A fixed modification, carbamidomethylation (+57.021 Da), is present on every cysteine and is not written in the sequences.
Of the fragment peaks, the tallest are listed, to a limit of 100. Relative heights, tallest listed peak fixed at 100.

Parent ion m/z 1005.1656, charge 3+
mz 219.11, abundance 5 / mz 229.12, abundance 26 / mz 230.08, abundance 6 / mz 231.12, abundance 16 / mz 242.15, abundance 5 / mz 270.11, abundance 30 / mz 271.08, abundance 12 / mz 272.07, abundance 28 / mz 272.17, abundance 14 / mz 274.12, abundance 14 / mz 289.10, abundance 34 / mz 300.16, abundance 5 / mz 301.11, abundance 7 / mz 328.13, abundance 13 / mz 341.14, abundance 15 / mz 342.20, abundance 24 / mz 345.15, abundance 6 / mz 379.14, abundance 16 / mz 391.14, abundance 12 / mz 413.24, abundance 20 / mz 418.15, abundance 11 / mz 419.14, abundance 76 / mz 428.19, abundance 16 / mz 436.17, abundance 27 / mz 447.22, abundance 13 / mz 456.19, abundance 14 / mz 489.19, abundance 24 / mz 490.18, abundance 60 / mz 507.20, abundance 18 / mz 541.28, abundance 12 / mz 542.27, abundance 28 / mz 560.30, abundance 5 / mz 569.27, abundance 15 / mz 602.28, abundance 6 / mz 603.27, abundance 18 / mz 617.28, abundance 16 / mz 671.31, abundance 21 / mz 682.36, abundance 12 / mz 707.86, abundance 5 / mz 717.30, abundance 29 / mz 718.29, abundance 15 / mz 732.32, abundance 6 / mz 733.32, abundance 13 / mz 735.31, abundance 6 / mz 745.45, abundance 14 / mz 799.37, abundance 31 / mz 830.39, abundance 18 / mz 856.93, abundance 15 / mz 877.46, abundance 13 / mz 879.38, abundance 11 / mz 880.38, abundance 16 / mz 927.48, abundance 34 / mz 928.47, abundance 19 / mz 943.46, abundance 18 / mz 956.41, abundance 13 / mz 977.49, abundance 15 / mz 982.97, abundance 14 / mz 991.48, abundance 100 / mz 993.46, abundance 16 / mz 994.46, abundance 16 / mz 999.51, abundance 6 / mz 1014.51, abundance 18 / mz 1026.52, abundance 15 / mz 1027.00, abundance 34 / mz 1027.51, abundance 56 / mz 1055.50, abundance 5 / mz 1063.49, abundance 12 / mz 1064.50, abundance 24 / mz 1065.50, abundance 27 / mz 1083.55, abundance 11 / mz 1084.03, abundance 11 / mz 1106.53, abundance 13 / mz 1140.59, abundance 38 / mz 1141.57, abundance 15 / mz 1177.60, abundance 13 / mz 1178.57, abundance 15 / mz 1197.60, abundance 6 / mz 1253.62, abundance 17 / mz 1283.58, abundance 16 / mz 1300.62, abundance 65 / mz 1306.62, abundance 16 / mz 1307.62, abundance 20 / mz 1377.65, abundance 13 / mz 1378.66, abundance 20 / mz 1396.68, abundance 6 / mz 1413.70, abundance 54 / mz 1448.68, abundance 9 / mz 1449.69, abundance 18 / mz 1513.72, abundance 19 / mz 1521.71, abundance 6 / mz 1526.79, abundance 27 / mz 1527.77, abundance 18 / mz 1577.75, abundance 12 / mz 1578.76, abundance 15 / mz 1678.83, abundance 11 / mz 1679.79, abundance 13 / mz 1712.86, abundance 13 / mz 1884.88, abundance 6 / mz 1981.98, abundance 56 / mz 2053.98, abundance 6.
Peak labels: 219.11 = int(FA), 229.12 = int(ID), 270.11 = int(PGD), 271.08 = b2-H2O, 272.07 = b2-NH3, 289.10 = b2, 341.14 = int(APGD), 342.20 = int(IDI), 379.14 = int(CFA), 413.24 = int(AIDI), 418.15 = b3-H2O, 419.14 = b3-NH3, 436.17 = b3, 447.22 = int(FAID), 456.19 = int(PGDW), 489.19 = b4-H2O, 490.18 = b4-NH3, 507.20 = b4, 542.27 = y4, 569.27 = int(PGDWL), 602.28 = b5-H2O, 603.27 = b5-NH3, 671.31 = y5, 682.36 = int(PGDWLL), 717.30 = b6-H2O, 718.29 = b6-NH3, 735.31 = b6, 799.37 = y6, 830.39 = b7-H2O, 856.93 = y13²⁺, 927.48 = y7, 943.46 = b8-H2O, 982.97 = y16-NH3²⁺, 991.48 = y16²⁺, 999.51 = parent-NH3³⁺, 1014.51 = b9-H2O, 1026.52 = y8, 1027.00 = y17²⁺, 1027.51 = y17²⁺ M+1, 1083.55 = y18²⁺, 1140.59 = y9, 1197.60 = y20²⁺, 1300.62 = y10, 1396.68 = y11-NH3, 1413.70 = y11, 1526.79 = y12, 1712.86 = y13, 1884.88 = y15, 1981.98 = y16
Assignment: QCFAIDILAPGDWLLCNVKQEGFYR [0.99]
Chemical formula: C137H205N35O38S2 | Calculated monoisotopic mass: 3012.4626 Da | Mass error: +4.1 ppm | Bonds covered: 19 of 24 | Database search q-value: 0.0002 | Organism: Dreissena polymorpha | Neutral mass: 3012.475 Da | Stretches of unproven order: Q1-C2, G11-D12, G22-R25

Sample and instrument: Species sampled: Dreissena polymorpha. Digestion: trypsin. The mass spectrometer used for acquisition was Q Exactive HF.